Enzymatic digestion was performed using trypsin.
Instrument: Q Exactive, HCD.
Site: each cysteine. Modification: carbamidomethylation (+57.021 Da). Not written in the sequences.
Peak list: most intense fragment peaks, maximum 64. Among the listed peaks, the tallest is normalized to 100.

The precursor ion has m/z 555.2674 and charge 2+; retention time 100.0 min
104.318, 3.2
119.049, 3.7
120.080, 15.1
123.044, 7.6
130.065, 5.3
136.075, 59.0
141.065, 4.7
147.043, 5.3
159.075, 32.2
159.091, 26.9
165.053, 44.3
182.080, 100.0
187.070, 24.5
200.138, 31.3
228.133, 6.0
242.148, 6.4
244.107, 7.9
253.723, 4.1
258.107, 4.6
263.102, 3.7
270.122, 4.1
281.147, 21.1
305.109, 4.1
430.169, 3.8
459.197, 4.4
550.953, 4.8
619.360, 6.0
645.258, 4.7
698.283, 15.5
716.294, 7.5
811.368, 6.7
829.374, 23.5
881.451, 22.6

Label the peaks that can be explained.
182.080,y1 +Y
281.147,y2 +V
187.070,b2 +DA
258.107,b3 +A
645.258,b7
716.294,b8 +A
829.374,b9 +I
698.283,b8-H2O
811.368,b9-H2O
159.075,a2
242.148,int(GAI)
244.107,int(GW)
136.075,Y immonium
159.091,W immonium

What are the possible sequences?
DAASGWGAIVY (confidence 99%)

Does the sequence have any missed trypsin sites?
Zero.

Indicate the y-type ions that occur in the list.
y1 and y2.